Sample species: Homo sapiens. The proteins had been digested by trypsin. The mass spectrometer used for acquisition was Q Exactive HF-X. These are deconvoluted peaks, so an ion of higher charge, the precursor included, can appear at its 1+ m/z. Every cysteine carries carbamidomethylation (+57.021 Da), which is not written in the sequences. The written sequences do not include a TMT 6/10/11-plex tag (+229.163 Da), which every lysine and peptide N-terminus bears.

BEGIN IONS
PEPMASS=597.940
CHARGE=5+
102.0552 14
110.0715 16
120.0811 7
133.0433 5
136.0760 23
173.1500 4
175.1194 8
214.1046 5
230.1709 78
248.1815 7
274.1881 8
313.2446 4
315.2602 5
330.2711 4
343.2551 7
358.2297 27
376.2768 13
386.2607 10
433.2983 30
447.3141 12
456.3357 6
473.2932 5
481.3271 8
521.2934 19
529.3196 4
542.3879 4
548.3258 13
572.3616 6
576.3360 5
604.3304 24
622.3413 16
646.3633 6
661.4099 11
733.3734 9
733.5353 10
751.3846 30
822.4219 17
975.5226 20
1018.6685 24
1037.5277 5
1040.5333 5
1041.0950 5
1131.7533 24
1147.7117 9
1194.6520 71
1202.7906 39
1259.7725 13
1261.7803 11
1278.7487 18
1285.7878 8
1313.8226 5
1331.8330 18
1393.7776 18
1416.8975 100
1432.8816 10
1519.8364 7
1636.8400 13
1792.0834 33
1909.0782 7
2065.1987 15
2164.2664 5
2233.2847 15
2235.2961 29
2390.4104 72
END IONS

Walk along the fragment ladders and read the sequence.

At charge 5+, a precursor m/z of 597.940 gives a neutral mass of 2984.664 Da.

y series read C-terminus first; origin at water plus a proton (19.018):
y1 376.2768: +357.2590 = K(+229.16)
y2 433.2983: +57.0215 = G
y3 548.3258: +115.0275 = D
y4 661.4099: +113.0841 = L/I
y5 1018.6685: +357.2586 = K(+229.16)
y6 1131.7533: +113.0848 = L/I
y7 1202.7906: +71.0373 = A
y8 1331.8330: +129.0424 = E
y9 1432.8816: +101.0486 = T
y(n) 2065.1987: +632.3171 = a gap that this step does not resolve
y(n) 2164.2664: +99.0677 = V
y(n) 2235.2961: +71.0297 = A
Subtract the last y ion from the whole peptide (MH+): 750.37 = a gap that this step does not resolve

b series, read from the N-terminus, starting from a proton (1.007):
b1 358.2297: +357.2224 = Q with the terminal +229.16
b2 521.2934: +163.0637 = Y
b3 622.3413: +101.0479 = T
b4 751.3846: +129.0433 = E
b5 822.4219: +71.0373 = A
b7 1278.7487: +456.3268 = possibly K(+229.16) + V
b8 1393.7776: +115.0289 = D

Joining the ladders at b 1278.7487 and y 2065.1987: 357.27 = K(+229.16)
Joining the ladders at b 1393.7776 and y 1432.8816: 160.02 = C(+57.02)

Peptide matched to the spectrum: QYTEAVKDCTEALKLDGK, computed mass 2984.666 Da. Note that the steps do not separate L from I.

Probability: 99%
Assigned peaks:
| m/z | ion |
|---|---|
| 376.28 | y1 |
| 433.30 | y2 |
| 548.33 | y3 |
| 661.41 | y4 |
| 1018.67 | y5 |
| 1131.75 | y6 |
| 1202.79 | y7 |
| 1331.83 | y8 |
| 1432.88 | y9 |
| 2065.20 | y12 |
| 2164.27 | y13 |
| 2235.30 | y14 |
| 358.23 | b1 |
| 521.29 | b2 |
| 622.34 | b3 |
| 751.38 | b4 |
| 822.42 | b5 |
| 1278.75 | b7 |
| 1393.78 | b8 |
| 1313.82 | y8-H2O |
| 604.33 | b3-H2O |
| 733.37 | b4-H2O |
| 1636.84 | b10-H2O |
| 473.29 | int KD |
| 542.39 | int ALK |
| 572.36 | int VKD |
| 102.06 | E immonium |
| 133.04 | C(cam) immonium |
| 136.08 | Y immonium |
| 230.17 | tag ion |